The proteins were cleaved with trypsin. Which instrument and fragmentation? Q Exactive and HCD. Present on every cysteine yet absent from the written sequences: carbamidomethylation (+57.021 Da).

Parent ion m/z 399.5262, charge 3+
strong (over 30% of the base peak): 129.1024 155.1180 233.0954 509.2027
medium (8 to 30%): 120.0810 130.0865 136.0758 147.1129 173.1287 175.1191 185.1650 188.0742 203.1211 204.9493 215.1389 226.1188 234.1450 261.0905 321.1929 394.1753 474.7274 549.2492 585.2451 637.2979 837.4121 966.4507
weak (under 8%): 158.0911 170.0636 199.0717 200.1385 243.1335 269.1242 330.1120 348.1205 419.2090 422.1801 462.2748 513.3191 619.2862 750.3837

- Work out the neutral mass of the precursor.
  First m/z − 1.00728, then × 3: 1195.557 Da.

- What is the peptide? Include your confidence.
  VMESLKDCSK
Conf.: very strong

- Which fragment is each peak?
  y1-H2O 129.10
y1-NH3 130.09
y1 147.11
a2 203.12
y2 234.15
int. MES-H2O 330.11
int. MES 348.12
y3 394.18
y7++ 419.21
y8-H2O++ 474.73
y4 509.20
y9++ 549.25
y5-H2O 619.29
y5 637.30
y6 750.38
y7 837.41
y8 966.45

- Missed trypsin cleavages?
  Yes: after K6 (1 in all).

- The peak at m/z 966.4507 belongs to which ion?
  The peak at m/z 966.4507 comes from y8, that is, the last 8 residues (ESLKDCSK), charge 1+.

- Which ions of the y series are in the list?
  y1, y2, y3, y4, y5, y6, y7, y8 and y9.

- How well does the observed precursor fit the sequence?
  Using the theoretical m/z of 399.5265, one obtains an error of -0.8 ppm.